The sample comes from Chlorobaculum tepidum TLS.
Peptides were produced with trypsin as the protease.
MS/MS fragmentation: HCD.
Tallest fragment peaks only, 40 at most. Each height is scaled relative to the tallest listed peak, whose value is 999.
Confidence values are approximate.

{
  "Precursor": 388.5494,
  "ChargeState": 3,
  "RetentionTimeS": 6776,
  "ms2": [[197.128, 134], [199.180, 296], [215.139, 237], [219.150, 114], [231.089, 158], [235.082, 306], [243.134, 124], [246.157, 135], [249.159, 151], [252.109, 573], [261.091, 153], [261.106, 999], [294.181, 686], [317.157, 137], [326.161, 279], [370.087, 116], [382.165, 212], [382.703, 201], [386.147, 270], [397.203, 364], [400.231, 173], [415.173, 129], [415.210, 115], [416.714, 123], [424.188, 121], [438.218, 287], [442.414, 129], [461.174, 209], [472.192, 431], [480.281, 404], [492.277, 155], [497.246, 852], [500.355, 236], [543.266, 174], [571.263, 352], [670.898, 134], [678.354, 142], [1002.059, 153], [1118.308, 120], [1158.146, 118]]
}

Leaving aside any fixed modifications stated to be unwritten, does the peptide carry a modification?
Nope.

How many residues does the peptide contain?
The peptide has 10 residues.

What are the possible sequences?
NHYGVISVFK (fairly confident, 90%)

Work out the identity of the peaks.
- 294.181: y2
- 252.109: b2
- 472.192: b4
- 480.281: y4
- 571.263: b5
- 235.082: b2-17
- 543.266: a5
- 197.128: y3^2
- 415.173: b3

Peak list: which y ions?
y2, y3 and y4.

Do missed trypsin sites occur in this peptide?
None were missed.

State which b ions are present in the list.
b2, b3, b4 and b5.